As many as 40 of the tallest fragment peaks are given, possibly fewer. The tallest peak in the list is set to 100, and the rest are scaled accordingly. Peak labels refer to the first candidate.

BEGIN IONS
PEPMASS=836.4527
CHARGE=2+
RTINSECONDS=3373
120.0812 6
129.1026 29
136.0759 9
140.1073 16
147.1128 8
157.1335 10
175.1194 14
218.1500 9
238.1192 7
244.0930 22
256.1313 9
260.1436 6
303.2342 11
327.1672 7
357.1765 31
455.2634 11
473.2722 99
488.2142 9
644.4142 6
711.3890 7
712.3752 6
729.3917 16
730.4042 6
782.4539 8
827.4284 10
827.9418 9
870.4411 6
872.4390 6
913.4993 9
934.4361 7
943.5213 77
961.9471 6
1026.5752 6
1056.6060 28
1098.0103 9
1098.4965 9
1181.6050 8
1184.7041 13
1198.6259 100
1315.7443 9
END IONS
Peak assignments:
ion	m/z
y1	175.1194
y6	644.4142
y9	943.5213
y10	1056.6060
y11	1184.7041
y12	1315.7443
b2	244.0930
b3	357.1765
b4	488.2142
b6	729.3917
b6-H2O	711.3890
b6-NH3	712.3752
precursor-NH3^2	827.9418
Best hit: NELMKLPSDVVTAVR 0.90
Intensity explained: 37%; Bonds covered: 7 of 14; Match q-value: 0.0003; Protein match: Ornithine aminotransferase, mitochondrial (OAT, P04181); Species: Homo sapiens; Neutral mass: 1670.891 Da

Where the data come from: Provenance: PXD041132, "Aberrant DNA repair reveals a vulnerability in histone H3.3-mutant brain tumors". The material is from Homo sapiens. The sample: strain: U2OS; material: cells (histone gel bands from total extract). The peptides come from proteins digested with trypsin. Data were collected with HCD fragmentation on Q Exactive HF.